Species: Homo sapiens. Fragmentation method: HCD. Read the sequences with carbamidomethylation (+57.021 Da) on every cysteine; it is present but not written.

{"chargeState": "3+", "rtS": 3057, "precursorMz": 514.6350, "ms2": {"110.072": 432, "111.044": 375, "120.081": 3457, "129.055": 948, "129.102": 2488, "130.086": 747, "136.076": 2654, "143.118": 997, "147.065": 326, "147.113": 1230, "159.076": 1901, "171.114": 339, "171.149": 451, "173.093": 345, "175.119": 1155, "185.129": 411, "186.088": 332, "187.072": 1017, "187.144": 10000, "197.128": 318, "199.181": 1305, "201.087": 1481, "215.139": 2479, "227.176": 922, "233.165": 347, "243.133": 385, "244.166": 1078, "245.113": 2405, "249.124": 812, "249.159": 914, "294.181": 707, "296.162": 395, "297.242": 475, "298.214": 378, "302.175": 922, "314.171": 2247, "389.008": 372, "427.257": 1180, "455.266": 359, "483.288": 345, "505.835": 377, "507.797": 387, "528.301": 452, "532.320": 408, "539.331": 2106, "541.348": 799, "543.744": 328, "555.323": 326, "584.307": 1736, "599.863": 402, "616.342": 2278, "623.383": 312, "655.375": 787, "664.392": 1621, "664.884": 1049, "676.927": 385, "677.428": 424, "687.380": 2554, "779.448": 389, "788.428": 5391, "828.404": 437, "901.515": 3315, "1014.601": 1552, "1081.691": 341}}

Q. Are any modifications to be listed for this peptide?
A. None.

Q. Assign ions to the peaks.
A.
* 147.113 = y1
* 244.166 = y2
* 616.342 = y5
* 687.380 = y6
* 788.428 = y7
* 901.515 = y8
* 1014.601 = y9
* 507.797 = y9++
* 599.863 = y11++
* 215.139 = b2
* 528.301 = b5
* 129.102 = y1-H2O
* 130.086 = y1-NH3
* 655.375 = y12-H2O++
* 197.128 = b2-H2O
* 623.383 = b6-H2O
* 187.144 = a2
* 159.076 = int. AS
* 173.093 = int. TA
* 185.129 = int. AL
* 199.181 = int. LL-CO
* 201.087 = int. EA
* 227.176 = int. LL
* 243.133 = int. LE
* 296.162 = int. LEA-H2O
* 298.214 = int. ALL
* 314.171 = int. LEA
* 427.257 = int. LEAL

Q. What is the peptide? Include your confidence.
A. TLEALLLTASERPK
ID confidence: high

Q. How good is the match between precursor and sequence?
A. Error in ppm: +0.5 (calculated m/z 514.6348).

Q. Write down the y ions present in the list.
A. y1, y2, y5, y6, y7, y8, y9 and y11.

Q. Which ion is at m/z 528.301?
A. At m/z 528.301: b5, corresponding to the first 5 residues (TLEAL), charge 1+.

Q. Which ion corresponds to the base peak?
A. m/z 187.144 is labelled a2, which refers to the first 2 residues (TL), charge 1+, minus CO.